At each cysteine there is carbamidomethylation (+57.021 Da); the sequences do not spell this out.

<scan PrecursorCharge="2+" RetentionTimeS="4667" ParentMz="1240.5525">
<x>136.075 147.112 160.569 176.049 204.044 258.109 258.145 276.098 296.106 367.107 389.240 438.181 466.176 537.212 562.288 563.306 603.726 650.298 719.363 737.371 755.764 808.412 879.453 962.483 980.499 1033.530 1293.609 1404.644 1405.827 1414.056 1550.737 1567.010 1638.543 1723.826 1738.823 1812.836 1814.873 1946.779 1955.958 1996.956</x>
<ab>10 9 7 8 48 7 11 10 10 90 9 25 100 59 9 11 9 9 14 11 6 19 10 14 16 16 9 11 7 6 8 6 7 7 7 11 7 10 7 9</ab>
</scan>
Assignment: [Carbamyl]-CYVALDFEQEMATAASSSSLEK
ID confidence: confident
Molecular formula: C104H162N26O40S2 | Monoisotopic mass: 2479.0883 Da | Precursor mass error: +0.9 ppm | Bond coverage: 12 of 21 | Neutral mass: 2479.090 Da
Peak assignments: 147.112 [y1] | 389.240 [y3] | 563.306 [y5] | 737.371 [y7] | 808.412 [y8] | 879.453 [y9] | 980.499 [y10] | 204.044 [b1] | 367.107 [b2] | 466.176 [b3] | 537.212 [b4] | 650.298 [b5] | 258.145 [y2-H2O] | 719.363 [y7-H2O] | 962.483 [y10-H2O] | 1033.530 [y11-H2O] | 1293.609 [y13-H2O] | 176.049 [a1] | 438.181 [a3] | 258.109 [int. EQ] | 136.075 [imm Y]

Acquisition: The sample was obtained from Homo sapiens. The sample: clinical group: histologically normal; time: adult; material: monocytes; extract: basic reversed-phase peptide fractionation; method: basic reversed-phase fractionation, LTQ Orbitrap Elite; fraction: 08. The peptide ions were fragmented by HCD.